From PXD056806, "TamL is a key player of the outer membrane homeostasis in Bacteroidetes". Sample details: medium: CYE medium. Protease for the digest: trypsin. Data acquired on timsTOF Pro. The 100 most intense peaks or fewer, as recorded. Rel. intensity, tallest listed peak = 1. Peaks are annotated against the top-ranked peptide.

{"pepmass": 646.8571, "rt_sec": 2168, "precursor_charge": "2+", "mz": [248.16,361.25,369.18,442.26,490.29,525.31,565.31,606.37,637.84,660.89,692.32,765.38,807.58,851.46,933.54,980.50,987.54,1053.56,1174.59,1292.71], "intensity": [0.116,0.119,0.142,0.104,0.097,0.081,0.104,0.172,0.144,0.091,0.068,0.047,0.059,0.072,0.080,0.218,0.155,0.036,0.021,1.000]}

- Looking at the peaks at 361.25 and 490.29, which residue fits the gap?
  The residue matching the gap of 129.04 is glutamate (E), residue mass 129.04.

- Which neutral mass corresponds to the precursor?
  It comes to 1291.700 Da, via (m/z − 1.00728) × 2.

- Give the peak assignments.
  248.16 -> y2, 361.25 -> y3, 490.29 -> y4, 851.46 -> y7, 980.50 -> y8, 442.26 -> b4, 987.54 -> y9-CH4SO, 1292.71 -> prec

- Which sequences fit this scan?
  KLAEM[+15.9949]ITEITK
Estimated confidence: 99%

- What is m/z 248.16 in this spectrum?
  The peak at m/z 248.16 is y2: the last 2 residues (TK), charge 1+.

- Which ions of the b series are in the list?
  b4.

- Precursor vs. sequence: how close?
  theoretical_mz=646.8601; error=-4.7 ppm.

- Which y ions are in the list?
  y2, y3, y4, y7 and y8.